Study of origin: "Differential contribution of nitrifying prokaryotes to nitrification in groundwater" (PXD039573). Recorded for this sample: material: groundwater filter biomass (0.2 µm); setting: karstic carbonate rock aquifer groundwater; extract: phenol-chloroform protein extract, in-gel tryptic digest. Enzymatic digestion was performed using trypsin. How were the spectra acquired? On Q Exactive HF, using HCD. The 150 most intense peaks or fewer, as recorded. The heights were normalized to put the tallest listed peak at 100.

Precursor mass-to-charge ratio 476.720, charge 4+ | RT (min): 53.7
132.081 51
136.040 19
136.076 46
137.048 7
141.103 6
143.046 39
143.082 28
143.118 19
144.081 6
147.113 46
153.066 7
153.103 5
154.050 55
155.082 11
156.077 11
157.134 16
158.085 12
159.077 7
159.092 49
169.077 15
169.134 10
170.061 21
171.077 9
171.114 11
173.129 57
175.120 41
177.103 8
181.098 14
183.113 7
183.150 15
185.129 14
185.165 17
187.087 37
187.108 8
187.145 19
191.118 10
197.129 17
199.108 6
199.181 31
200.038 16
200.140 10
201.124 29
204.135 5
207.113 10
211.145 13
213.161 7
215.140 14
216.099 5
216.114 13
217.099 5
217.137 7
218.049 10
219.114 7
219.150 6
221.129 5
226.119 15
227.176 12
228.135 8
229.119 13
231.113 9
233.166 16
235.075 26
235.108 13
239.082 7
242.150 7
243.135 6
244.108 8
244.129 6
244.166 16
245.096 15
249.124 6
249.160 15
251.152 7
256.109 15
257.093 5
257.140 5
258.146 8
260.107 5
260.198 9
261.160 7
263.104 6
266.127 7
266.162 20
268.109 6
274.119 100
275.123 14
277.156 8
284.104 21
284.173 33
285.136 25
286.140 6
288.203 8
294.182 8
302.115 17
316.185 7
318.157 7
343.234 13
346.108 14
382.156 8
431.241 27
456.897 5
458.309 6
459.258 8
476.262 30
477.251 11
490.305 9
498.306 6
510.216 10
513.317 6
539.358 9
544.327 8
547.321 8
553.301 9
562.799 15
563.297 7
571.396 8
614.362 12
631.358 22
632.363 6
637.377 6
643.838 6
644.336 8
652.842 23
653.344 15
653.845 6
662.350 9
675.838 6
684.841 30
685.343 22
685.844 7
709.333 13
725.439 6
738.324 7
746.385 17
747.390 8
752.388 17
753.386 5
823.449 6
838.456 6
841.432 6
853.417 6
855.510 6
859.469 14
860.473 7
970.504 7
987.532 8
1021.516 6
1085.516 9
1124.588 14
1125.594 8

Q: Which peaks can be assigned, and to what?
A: 147.113 y1 +K, 284.173 y2 +H, 431.241 y3 +F, 544.327 y4 +L, 631.358 y5 +S, 316.185 y5++, 746.385 y6 +D, 859.469 y7 +L, 987.532 y8 +Q, 1124.588 y9 +H, 562.799 y9++, 684.841 y11++ +PM[Oxidation], 456.897 y11+++, 302.115 b2 +DW, 266.162 y2-H2O, 970.504 y8-NH3, 652.842 y11-CH4SO++, 675.838 y11-H2O++, 284.104 b2-H2O, 274.119 a2, 382.156 internal PM[Oxidation]H, 510.216 internal PM[Oxidation]HQ, 738.324 internal PM[Oxidation]HQLD, 159.092 W immonium, 275.123 a2 M+1, 563.297 y9++ M+1, 632.363 y5 M+1, 653.344 y11-CH4SO++ M+1, 653.845 y11-CH4SO++ M+2, 685.343 y11++ M+1, 685.844 y11++ M+2, 747.390 y6 M+1, 860.473 y7 M+1, 1125.594 y9 M+1

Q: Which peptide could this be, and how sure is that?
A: DWSM[Oxidation]PM[Oxidation]HQLDSLFHK
Probability correct: 0.98
Could also be: none close